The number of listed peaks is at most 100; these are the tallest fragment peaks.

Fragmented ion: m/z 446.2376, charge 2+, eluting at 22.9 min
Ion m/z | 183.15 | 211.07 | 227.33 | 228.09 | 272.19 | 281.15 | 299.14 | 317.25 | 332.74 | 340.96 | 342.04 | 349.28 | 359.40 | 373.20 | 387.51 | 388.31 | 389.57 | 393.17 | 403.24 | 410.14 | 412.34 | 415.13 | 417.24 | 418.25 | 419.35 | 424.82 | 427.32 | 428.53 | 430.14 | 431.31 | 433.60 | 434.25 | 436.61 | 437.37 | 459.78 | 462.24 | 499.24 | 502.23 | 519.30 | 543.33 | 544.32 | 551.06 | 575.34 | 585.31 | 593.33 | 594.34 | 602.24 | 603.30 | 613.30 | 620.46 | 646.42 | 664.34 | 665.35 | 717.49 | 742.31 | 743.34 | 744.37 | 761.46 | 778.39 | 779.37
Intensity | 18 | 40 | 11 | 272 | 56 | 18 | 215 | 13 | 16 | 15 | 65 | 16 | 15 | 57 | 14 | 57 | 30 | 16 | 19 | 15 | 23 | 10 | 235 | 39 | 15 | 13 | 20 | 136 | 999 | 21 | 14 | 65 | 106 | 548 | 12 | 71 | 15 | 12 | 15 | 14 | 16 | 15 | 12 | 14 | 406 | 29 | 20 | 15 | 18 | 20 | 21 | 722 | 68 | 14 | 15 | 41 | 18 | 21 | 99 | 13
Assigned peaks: 430.14 = y4, 664.34 = y6, 437.37 = parent-H2O²⁺, 593.33 = y5, 228.09 = b2, 299.14 = b3, 778.39 = y7, 462.24 = b4, 665.35 = y6 13C, 434.25 = a4, 373.20 = y3, 272.19 = y2, 211.07 = b2-NH3, 594.34 = y5 13C, 412.34 = y4-H2O, 431.31 = y4 13C, 761.46 = y7-NH3, 646.42 = y6-H2O, 602.24 = b6-H2O, 779.37 = y7 13C
Peptide matches:
* INAYGTPR, probability 0.99
Theoretical neutral mass: 890.4610 Da
Cleavages seen: 6 of 7
Neutral mass: 890.461 Da
Residues whose order the peaks leave open: P7-R8

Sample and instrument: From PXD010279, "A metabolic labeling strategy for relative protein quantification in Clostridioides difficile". The biological source of the sample is Clostridioides difficile 630. The study establishes 15N metabolic labeling for relative protein quantification in Clostridioides difficile 630Δerm. Cytosolic proteomes of cells grown in complex medium (BHI) and two minimal media (CDMM, CDCM), harvested in late exponential and early stationary phase in biological triplicates, were spiked with a 15N-labelled heavy standard and compared with label-free quantification (NSAF, LFQ). Protein cleavage by trypsin. Instrument = LTQ Orbitrap Velos; fragmentation = CID. Fragments were measured at unit resolution, so match them within 0.5 m/z.